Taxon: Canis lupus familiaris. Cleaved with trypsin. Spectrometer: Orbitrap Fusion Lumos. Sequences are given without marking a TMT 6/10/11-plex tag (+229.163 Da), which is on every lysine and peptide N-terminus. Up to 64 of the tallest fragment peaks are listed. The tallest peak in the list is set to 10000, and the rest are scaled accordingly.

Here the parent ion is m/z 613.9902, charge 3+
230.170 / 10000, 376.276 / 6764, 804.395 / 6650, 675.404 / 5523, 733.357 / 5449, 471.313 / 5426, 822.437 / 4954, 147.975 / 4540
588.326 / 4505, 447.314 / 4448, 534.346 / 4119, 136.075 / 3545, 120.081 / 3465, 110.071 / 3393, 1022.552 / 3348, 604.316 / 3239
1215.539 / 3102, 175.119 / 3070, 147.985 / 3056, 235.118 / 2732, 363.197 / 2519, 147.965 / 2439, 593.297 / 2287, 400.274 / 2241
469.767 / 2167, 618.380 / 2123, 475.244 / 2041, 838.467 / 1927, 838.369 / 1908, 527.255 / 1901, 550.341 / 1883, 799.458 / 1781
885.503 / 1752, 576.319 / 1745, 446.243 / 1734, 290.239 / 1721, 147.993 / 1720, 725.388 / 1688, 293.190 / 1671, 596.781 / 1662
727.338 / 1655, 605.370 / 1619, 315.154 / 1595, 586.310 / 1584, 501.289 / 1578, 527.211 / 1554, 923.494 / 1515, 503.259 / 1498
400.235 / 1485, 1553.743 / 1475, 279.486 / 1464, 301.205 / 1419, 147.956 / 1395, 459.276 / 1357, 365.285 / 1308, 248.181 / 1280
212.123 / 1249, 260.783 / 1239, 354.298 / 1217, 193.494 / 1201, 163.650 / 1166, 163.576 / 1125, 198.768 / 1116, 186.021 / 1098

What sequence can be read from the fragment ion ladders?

The uncharged mass of the precursor at m/z 613.9902 (3+) is 1838.949 Da.

We read the y series from the C-terminus, starting from water plus a proton (19.018):
y1 175.119: +156.101 = R
y3 475.244: +300.125 = a gap, perhaps H + Y, or N + W
y4 588.326: +113.082 = L/I
y5 725.388: +137.062 = H
y6 822.437: +97.049 = P
y7 923.494: +101.057 = T
The gap from the last y ion to the whole peptide (MH+) is 916.46, which corresponds to a gap of unknown composition

b ladder as read from the N-terminus, with a proton (1.007) as the base:
b2 446.243: +445.236 = a gap, perhaps D + T, or E + S, after taking off the terminal +229.16
b3 503.259: +57.016 = G
b4 604.316: +101.057 = T
b5 733.357: +129.041 = E
b6 804.395: +71.038 = A

From b 804.395, y 923.494 and the neutral mass: 113.07 = L/I

Sequence with mass gaps: (445.236 Da)GTEALTPHL(300.125 Da)R. Read L as L or I.

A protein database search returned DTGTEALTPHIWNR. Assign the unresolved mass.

445.236: (tmt)-DT, 445.238 by calculation
300.125: WN, 300.122 by calculation
Peptide mass: 1838.948 Da (calculated).

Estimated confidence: secure, 99%
Fragment annotation: immonium H 110.07; y1 175.12; cleaved tag 230.17; y5++ 363.20; b2 446.24; y3 475.24; b3 503.26; a4 576.32; b4-H2O 586.31; y4 588.33; b4 604.32; y5 725.39; b5 733.36; b6 804.40; y6 822.44; y7 923.49